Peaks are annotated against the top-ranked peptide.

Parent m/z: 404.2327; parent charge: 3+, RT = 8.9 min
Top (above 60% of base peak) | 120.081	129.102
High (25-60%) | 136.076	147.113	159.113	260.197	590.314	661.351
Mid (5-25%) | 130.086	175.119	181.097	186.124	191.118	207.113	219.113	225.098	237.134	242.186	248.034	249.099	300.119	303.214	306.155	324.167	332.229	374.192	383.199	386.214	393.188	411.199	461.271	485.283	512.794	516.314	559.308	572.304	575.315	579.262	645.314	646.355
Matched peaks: y1-H2O+ at 129.102; y1-NH3+ at 130.086; y1+ at 147.113; a2+ at 159.113; y2-H2O+ at 242.186; y2+ at 260.197; int. PSD at 300.119; b3-H2O+ at 306.155; b3+ at 324.167; b4-H2O+ at 393.188; b4+ at 411.199; y9++ at 512.794; y5+ at 559.308
Proposed sequence: SVHSLKPSDIK (0.99)
Mods: none; Calculated mass: 1209.6717 Da; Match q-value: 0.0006; Protein: Phospholipase B1, membrane-associated (PLB1, Q6P1J6); Organism: Homo sapiens

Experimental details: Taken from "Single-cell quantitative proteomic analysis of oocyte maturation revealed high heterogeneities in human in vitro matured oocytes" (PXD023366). Derived from Homo sapiens. Sample conditions: material: oocyte (single cell); time: germinal vesicle stage; treatment: none (immature). Protease used: trypsin. Instrument used: Q Exactive HF. Fragmentation used: HCD.